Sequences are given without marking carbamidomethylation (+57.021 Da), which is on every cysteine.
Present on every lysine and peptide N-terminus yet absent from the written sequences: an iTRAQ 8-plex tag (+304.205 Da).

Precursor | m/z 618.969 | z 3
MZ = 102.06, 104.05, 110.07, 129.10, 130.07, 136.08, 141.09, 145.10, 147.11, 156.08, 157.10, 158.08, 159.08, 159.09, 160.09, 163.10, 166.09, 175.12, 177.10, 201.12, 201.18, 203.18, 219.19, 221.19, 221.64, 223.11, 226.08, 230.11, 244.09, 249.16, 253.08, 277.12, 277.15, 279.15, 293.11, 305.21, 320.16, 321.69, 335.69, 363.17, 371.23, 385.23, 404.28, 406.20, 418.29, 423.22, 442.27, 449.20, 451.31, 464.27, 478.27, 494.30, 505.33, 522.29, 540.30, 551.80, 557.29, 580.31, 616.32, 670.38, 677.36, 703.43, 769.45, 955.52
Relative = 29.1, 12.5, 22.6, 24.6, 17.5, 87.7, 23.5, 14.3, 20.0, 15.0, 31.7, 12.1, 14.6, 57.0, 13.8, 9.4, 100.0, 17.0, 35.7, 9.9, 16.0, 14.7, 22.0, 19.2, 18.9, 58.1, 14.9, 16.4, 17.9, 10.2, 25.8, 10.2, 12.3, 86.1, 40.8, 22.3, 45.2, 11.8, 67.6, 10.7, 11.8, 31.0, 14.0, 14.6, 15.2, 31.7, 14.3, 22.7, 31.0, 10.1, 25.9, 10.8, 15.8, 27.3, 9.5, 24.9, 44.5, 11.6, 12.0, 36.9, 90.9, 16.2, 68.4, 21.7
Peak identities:
166.09 → y1
223.11 → y2
442.27 → b1
221.64 → b1^2
557.29 → b2
279.15 → b2^2
670.38 → b3
335.69 → b3^2
769.45 → b4
385.23 → b4^2
955.52 → b5
478.27 → b5^2
551.80 → b6^2
616.32 → b7^2
363.17 → y4-H2O
159.08 → int. GT
226.08 → int. EN-H2O
244.09 → int. EN
102.06 → Imm-E
110.07 → Imm-H
159.09 → Imm-W
305.21 → cleaved tag
Top hit: HDLVWFENEGTGF
How sure: 0.99
Modifications: only the fixed ones
Molecular formula: C79[13C]7H119N20[15N]O25
Calculated monoisotopic mass: 1853.8891 Da
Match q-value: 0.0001
Protein's organism: Penaeus vannamei
Neutral mass: 1853.885 Da
Residues the ladder does not order: N8-T11

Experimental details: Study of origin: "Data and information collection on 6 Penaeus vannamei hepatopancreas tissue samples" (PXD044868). Organism(s): Penaeus vannamei. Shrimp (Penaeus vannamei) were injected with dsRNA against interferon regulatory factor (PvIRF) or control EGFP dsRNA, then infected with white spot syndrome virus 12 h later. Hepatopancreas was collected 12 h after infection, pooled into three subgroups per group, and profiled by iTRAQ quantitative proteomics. Sample conditions: material: hepatopancreas; treatment: white spot syndrome virus infection; time: 12 h post infection. The proteins were cleaved with trypsin. Instrument used: Q Exactive HF.